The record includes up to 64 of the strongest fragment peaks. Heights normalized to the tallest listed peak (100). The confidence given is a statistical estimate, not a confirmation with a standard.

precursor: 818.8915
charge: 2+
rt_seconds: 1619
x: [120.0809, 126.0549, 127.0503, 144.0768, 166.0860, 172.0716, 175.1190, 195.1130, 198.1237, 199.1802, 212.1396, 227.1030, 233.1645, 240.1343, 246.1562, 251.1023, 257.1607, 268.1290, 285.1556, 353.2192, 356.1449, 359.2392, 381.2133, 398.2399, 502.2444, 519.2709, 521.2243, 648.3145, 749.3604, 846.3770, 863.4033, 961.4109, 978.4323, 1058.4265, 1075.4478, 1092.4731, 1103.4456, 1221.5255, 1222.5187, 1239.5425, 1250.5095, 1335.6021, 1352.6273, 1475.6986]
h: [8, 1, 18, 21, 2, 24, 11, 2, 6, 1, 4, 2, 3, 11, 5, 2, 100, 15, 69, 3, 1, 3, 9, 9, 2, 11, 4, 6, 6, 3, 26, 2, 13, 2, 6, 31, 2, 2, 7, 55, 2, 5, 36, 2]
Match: (cam)-NLLFNDNTEC(cam)LAR - fair
Precursor neutral mass: 1635.768 Da
Ion assignments: {"120.0809": "immonium F", "144.0768": "a1", "172.0716": "b1", "175.1190": "y1", "246.1562": "y2", "257.1607": "a2", "268.1290": "b2-NH3", "285.1556": "b2", "359.2392": "y3", "381.2133": "b3-NH3", "398.2399": "b3", "502.2444": "y4-NH3", "519.2709": "y4", "648.3145": "y5", "749.3604": "y6", "846.3770": "y7-NH3", "863.4033": "y7", "961.4109": "y8-NH3", "978.4323": "y8", "1075.4478": "y9-NH3", "1092.4731": "y9", "1221.5255": "y10-H2O", "1222.5187": "y10-NH3", "1239.5425": "y10", "1335.6021": "y11-NH3", "1352.6273": "y11"}

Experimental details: Sample source (organism): Homo sapiens. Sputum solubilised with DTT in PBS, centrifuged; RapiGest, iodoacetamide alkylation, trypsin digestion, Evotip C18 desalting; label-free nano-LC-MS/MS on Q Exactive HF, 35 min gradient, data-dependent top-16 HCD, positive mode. Experimental condition: material: sputum. Proteolysis: trypsin. Acquisition instrument: Q Exactive HF.